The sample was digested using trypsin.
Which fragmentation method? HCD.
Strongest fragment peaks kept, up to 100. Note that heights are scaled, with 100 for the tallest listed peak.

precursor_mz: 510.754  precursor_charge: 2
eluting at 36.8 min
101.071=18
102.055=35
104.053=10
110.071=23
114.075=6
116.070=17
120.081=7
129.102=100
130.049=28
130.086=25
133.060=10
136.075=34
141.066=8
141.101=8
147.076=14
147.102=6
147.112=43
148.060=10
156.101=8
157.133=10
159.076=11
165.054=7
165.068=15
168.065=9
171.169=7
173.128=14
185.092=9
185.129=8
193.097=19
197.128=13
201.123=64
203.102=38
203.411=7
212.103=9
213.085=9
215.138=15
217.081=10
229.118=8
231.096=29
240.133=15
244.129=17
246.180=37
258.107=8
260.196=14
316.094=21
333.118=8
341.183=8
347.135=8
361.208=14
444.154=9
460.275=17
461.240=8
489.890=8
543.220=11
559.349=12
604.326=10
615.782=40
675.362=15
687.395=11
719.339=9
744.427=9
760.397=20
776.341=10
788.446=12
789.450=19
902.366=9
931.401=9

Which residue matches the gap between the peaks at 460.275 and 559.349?
Here the gap is 99.074, a match for valine (V) with its residue mass of 99.068.

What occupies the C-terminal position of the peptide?
K, that is, lysine.

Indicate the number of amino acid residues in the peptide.
9 amino acid residues.

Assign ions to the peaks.
y1+ +K at 147.112, y2+ +V at 246.180, y3+ +D at 361.208, y4+ +V at 460.275, y5+ +V at 559.349, y6+ +Q at 687.395, y1-H2O+ at 129.102, y1-NH3+ at 130.086, b3-H2O+ at 316.094, b4-H2O+ at 444.154, b5-H2O+ at 543.220, a1+ at 102.055, a2+ at 159.076, imm. Q at 101.071, imm. M at 104.053

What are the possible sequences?
EGM[Oxidation]QVVDVK
How sure: near certain

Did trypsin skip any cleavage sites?
Count: 0.

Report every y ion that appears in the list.
y1, y2, y3, y4, y5 and y6.

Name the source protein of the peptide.
LPXTG cell wall anchor domain-containing protein (GXM18_00980, A0ABX6JG19), residues 82 to 90.

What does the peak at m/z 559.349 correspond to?
The annotation at m/z 559.349 is y5+, which stands for the last 5 residues (VVDVK), charge 1+.